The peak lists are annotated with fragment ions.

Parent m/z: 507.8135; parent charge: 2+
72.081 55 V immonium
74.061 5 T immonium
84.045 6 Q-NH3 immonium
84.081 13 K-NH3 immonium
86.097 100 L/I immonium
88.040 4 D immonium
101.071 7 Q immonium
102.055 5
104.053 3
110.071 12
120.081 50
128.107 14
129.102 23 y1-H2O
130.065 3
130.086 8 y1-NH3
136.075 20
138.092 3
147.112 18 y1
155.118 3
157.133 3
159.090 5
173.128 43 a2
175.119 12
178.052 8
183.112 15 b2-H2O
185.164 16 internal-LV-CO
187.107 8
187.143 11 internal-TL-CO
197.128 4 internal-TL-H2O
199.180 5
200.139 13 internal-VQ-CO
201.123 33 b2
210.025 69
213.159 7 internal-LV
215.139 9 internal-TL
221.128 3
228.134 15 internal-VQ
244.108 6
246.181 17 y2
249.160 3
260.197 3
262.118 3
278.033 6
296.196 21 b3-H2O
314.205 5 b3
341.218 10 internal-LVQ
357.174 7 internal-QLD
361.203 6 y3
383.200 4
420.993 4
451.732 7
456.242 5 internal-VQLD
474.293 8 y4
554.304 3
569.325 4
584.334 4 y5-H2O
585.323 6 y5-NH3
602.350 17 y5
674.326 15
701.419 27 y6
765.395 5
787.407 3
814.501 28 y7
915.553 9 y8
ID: VTLVQLDVK
Confidence in the match: high, 99%
Modified residues: none | Monoisotopic mass: 1013.6121 Da | Precursor error: +0.3 ppm | Share of listed intensity explained: 66% | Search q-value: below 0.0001

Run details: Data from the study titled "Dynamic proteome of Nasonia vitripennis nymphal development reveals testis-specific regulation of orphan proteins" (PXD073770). Taxon: Nasonia vitripennis. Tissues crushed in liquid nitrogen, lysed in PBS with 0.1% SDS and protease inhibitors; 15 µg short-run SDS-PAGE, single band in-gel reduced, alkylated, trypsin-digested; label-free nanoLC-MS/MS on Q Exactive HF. Proteolysis was carried out with trypsin. Mass spectrometer used: Q Exactive HF.